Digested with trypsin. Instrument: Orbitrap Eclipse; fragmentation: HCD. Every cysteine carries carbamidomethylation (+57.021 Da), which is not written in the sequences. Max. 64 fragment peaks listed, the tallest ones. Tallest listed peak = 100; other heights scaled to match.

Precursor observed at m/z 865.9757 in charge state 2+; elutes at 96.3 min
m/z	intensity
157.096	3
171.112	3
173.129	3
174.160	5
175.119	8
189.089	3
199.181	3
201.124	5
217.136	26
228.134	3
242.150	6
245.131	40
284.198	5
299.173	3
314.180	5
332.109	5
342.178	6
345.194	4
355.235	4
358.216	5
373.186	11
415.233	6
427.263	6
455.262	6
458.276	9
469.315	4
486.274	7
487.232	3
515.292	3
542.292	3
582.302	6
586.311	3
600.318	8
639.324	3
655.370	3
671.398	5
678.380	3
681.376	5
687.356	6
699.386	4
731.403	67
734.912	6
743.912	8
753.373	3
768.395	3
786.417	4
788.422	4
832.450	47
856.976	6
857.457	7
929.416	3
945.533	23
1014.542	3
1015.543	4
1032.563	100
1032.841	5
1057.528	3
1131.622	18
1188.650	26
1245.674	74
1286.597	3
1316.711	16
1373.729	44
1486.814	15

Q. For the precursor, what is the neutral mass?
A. A neutral mass of 1729.937 Da follows from (m/z − 1.00728) × 2.

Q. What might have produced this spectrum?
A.
  MLLGAGGVSLTPSTSLAR (confidence 0.99)

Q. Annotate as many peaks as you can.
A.
mz,ion
157.096,internal GV
171.112,internal LG
173.129,internal SL-CO
175.119,y(1)
201.124,internal SL
217.136,a(2)
242.150,internal LGA
245.131,b(2)
284.198,internal LLG
299.173,internal LGAG
355.235,internal LLGA
358.216,b(3)
415.233,b(4)
458.276,a(5)
486.274,b(5)
582.302,b(7)-H2O
586.311,y(12)-NH3 2+
600.318,b(7)
681.376,b(8)-H2O
699.386,b(8)
731.403,y(7)
734.912,y(16)-H2O 2+
743.912,y(16) 2+
768.395,b(9)-H2O
786.417,b(9)
832.450,y(8)
856.976,precursor-H2O 2+
857.457,precursor-NH3 2+
945.533,y(9)
1014.542,y(10)-H2O
1015.543,y(10)-NH3
1032.563,y(10)
1131.622,y(11)
1188.650,y(12)
1245.674,y(13)
1316.711,y(14)
1373.729,y(15)
1486.814,y(16)

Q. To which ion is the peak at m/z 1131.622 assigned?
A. The ion at m/z 1131.622 is y(11), corresponding to the last 11 residues (VSLTPSTSLAR), charge 1+.

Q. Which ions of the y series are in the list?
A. y1, y7, y8, y9, y10, y11, y12, y13, y14, y15 and y16.

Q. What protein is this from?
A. Coiled-coil domain containing 137 (Ccdc137, A0A3L7H9Y5), residues 228 to 245; it is shared, with other genes numbering 1.

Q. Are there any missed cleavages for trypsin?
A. Missed sites: 0.